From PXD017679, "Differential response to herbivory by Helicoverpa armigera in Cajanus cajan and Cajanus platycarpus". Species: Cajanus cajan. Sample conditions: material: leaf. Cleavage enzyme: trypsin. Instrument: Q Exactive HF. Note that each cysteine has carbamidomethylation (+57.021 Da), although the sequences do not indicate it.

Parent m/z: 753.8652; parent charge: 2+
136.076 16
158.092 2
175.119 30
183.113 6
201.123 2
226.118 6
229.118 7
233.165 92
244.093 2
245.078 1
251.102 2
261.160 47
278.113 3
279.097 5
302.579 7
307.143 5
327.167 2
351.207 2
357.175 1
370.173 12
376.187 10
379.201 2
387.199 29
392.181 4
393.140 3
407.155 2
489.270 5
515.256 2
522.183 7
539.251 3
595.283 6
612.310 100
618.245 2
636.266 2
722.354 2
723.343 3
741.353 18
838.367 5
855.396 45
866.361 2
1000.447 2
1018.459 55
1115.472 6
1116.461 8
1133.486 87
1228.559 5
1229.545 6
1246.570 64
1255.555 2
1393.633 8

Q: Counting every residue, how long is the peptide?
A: Residue count: 12.

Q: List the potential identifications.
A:
  LFIDYNEPQPDR, probability 0.99

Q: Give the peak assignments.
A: immonium Y = 136.08 | y1-17 = 158.09 | y1 = 175.12 | int. ID-28 = 201.12 | int. PQ = 226.12 | int. ID = 229.12 | a2 = 233.17 | int. NE = 244.09 | int. DY-28 = 251.10 | b2 = 261.16 | int. YN = 278.11 | int. DY = 279.10 | y3-17 = 370.17 | int. FID = 376.19 | y3 = 387.20 | int. IDY = 392.18 | int. DYN = 393.14 | int. YNE = 407.16 | b4 = 489.27 | y4 = 515.26 | int. DYNE = 522.18 | int. FIDY = 539.25 | y5-17 = 595.28 | y5 = 612.31 | y6-18 = 723.34 | y6 = 741.35 | y7-17 = 838.37 | y7 = 855.40 | y8-18 = 1000.45 | y8 = 1018.46 | y9-18 = 1115.47 | y9-17 = 1116.46 | y9 = 1133.49 | y10-18 = 1228.56 | y10-17 = 1229.55 | y10 = 1246.57 | y11 = 1393.63